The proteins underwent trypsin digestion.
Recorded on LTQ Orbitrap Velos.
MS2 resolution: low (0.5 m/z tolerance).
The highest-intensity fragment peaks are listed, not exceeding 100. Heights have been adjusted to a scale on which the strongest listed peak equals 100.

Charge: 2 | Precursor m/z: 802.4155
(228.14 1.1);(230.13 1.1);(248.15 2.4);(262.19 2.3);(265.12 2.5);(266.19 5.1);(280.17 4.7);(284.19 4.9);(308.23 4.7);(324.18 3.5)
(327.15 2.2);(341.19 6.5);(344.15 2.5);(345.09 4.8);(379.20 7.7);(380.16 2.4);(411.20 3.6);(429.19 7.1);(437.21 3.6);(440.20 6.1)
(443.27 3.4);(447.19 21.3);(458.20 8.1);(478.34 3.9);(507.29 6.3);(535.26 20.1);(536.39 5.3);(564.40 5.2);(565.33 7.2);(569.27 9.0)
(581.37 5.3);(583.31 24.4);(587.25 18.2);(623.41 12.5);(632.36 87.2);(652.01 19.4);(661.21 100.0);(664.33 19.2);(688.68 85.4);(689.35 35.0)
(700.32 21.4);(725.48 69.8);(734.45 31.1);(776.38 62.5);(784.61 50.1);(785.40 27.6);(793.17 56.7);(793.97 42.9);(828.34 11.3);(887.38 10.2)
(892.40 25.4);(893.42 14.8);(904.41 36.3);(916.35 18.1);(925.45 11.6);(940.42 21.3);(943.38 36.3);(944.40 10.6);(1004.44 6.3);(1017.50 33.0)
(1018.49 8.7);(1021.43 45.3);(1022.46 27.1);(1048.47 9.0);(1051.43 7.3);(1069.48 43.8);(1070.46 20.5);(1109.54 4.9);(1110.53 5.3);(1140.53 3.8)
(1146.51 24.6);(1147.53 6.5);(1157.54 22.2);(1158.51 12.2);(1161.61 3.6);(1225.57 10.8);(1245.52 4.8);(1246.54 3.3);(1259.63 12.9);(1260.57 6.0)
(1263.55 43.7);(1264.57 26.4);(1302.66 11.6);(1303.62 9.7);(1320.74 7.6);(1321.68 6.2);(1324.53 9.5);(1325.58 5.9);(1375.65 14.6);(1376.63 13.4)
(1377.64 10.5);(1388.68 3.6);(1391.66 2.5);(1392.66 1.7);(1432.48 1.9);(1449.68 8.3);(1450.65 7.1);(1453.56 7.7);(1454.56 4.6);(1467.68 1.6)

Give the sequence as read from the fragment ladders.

For the precursor at m/z 802.4155 in charge state 2+, the neutral mass is 1602.816 Da.

From a start of water plus a proton (19.018), the y ions read from the C-terminal end:
y2 280.17: +261.15 = possibly C(+57.02) + T, or F + N, or M(+15.99) + N (order not shown)
y3 379.20: +99.03 = V
y4 507.29: +128.09 = K/Q
y5 564.40: +57.11 = G
y6 661.21: +96.81 = P
y7 776.38: +115.17 = D
y8 904.41: +128.03 = K/Q
y9 1017.50: +113.09 = L/I
y10 1146.51: +129.01 = E
y11 1259.63: +113.12 = L/I
y12 1388.68: +129.05 = E
Gap from the last y ion to MH+: 215.14 = possibly K/Q + S, or N + T (order not shown)

Reading from the N-terminal end, the b series starts at a proton (1.007):
b? 345.09: +344.08 = a gap, left open
b? 458.20: +113.11 = L/I
b? 587.25: +129.05 = E
b? 700.32: +113.07 = L/I
b? 828.34: +128.02 = K/Q
b? 943.38: +115.04 = D
b? 1225.57: +282.19 = a gap, left open
b? 1324.53: +98.96 = V
b? 1453.56: +129.03 = E
How far from the last b ion to MH+ minus water? 132.25 = a gap, left open

Sequence with mass gaps: <215.14>ELEL(K/Q)DPG(K/Q)VE<132.25>. I and L are not distinguished.

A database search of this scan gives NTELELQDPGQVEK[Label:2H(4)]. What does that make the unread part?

The gap of 215.14 is NT, calculated 215.091.
The gap of 132.25 is K[Label:2H(4)], calculated 132.120.
Calculated mass 1602.804 Da; observed 1602.816 Da.

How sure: 90%
Assignments: 262.19 = y2-H2O; 280.17 = y2; 327.15 = b3-H2O; 345.09 = b3; 379.20 = y3; 380.16 = y3 isotope; 440.20 = b4-H2O; 458.20 = b4; 507.29 = y4; 564.40 = y5; 569.27 = b5-H2O; 587.25 = b5; 661.21 = y6; 700.32 = b6; 776.38 = y7; 793.17 = precursor-H2O^2+; 828.34 = b7; 887.38 = y8-NH3; 904.41 = y8; 925.45 = b8-H2O; 943.38 = b8; 944.40 = b8 isotope; 1017.50 = y9; 1018.49 = y9 isotope; 1146.51 = y10; 1147.53 = y10 isotope; 1225.57 = b11; 1259.63 = y11; 1260.57 = y11 isotope; 1324.53 = b12; 1325.58 = b12 isotope; 1388.68 = y12; 1453.56 = b13; 1454.56 = b13 isotope